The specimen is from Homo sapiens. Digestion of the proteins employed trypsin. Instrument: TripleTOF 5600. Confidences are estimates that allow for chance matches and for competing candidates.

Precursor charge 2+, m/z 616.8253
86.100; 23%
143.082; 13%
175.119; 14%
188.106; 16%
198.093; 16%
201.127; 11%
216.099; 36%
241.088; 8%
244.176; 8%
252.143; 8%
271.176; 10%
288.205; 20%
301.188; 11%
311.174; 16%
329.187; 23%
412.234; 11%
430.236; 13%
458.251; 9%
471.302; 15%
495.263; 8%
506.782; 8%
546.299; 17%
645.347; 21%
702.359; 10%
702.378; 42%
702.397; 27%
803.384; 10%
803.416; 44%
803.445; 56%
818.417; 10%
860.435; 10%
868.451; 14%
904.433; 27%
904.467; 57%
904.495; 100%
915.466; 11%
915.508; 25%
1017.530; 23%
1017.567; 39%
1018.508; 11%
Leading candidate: NTLTTGVEEIR 99%
Mods: none
Monoisotopic mass: 1231.6408 Da
Error: -3.9 ppm
Cleavages seen: 7 of 10
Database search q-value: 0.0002
Protein match: Intermembrane lipid transfer protein VPS13C (VPS13C, Q709C8)
Protein's organism: Homo sapiens
Residues the ladder does not order: N1-T2, V7-E9
Matched peaks:
904.467 → y8
803.416 → y7
702.378 → y6
1017.567 → y9
216.099 → b2
329.187 → b3
645.347 → y5
288.205 → y2
188.106 → a2
311.174 → b3-H2O
175.119 → y1
430.236 → b4
301.188 → a3
271.176 → y2-NH3